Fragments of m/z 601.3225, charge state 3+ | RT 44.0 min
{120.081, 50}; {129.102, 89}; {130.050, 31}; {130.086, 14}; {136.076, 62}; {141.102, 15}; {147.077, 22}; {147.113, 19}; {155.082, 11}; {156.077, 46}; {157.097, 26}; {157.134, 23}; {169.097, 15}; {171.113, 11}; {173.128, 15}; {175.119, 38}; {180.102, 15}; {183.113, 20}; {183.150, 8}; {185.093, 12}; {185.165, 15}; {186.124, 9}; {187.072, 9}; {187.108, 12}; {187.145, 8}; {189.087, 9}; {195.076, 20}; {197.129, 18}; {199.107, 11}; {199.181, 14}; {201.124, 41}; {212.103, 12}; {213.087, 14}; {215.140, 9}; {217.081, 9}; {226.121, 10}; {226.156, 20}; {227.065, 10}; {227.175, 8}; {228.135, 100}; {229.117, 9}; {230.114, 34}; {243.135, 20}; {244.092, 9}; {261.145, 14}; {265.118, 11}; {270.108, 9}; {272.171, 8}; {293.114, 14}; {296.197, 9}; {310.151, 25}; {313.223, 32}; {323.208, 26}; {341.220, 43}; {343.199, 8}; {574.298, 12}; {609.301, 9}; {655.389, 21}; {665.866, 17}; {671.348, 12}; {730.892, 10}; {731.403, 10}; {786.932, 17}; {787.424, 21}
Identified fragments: 175.119 = y1, 655.389 = y6, 665.866 = y11++, 786.932 = y13++, 230.114 = b2, 343.199 = b3, 574.298 = b9++, 212.103 = b2-H2O, 213.087 = b2-NH3, 136.076 = Y immonium
Best match: TQLEVQERYPQLAAR
How sure: very likely
Modified residues: none
Elemental formula: C78H128N24O25
Error: -1.4 ppm
Matched intensity: 18%
Cleavages seen: 5 of 14
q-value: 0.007
Neutral mass: 1800.946 Da
Order not fixed by the main ion series: T1-Q2, V5-Y9, P10-A14

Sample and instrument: The protease here was trypsin. Spectra from Q Exactive HF.